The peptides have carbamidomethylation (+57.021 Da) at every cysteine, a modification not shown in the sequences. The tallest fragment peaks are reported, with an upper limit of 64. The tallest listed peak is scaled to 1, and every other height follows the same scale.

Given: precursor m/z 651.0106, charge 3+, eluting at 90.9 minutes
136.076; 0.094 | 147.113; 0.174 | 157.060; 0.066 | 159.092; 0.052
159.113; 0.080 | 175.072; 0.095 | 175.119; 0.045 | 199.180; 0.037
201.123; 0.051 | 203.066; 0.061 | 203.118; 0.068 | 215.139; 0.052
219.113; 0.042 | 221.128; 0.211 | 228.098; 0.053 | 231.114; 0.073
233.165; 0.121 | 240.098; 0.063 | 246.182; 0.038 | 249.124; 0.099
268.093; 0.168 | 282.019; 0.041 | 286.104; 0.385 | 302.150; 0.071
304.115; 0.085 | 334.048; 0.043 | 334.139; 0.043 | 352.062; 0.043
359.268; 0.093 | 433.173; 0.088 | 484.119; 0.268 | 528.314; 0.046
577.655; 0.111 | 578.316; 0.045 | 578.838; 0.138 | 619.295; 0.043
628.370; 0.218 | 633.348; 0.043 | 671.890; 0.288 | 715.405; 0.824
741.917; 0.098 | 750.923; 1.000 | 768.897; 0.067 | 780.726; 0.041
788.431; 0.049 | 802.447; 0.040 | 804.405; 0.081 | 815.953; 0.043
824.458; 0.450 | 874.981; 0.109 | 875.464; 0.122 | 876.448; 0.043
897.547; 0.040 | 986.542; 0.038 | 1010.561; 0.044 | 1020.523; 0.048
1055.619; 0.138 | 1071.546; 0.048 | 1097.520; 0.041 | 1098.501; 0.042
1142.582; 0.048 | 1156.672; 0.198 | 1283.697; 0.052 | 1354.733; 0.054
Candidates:
1. DSTFASSVTGTLRPGDLVK (99%)
Mods: none; Chemical formula: C84H139N23O30; Calculated mass: 1950.0058 Da; Mass error: +2.1 ppm; Intensity explained: 67%; Protein match: Probable metalloprotease ARX1 (ARX1, Q03862); Observed mass: 1950.010 Da; Stretches of unproven order: D1-S2, S7-V8, G10-T11, L12-R13, P14-D16
Labelled peaks: 147.113 (y1) | 175.072 (a2) | 201.123 (internal VT) | 203.066 (b2) | 215.139 (internal TL) | 219.113 (internal FA) | 221.128 (internal TF-CO) | 231.114 (internal TF-H2O) | 246.182 (y2) | 249.124 (internal TF) | 286.104 (b3-H2O) | 304.115 (b3) | 359.268 (y3) | 433.173 (b4-H2O) | 528.314 (y10^2) | 578.838 (y11^2) | 628.370 (y6) | 671.890 (y13^2) | 715.405 (y14^2) | 741.917 (y15-H2O^2) | 750.923 (y15^2) | 824.458 (y16^2) | 874.981 (y17^2) | 897.547 (y8) | 1055.619 (y10) | 1156.672 (y11)

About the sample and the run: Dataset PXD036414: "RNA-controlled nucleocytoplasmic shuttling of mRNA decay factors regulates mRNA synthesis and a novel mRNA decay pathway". Taxonomy: Saccharomyces cerevisiae. Recorded for this sample: treatment: anti-FLAG pull-down (bait Xrn1-FLAG); extract: SDS-PAGE in-gel tryptic digest. Enzyme used for proteolysis: trypsin. MS/MS on Q Exactive, fragmentation by HCD.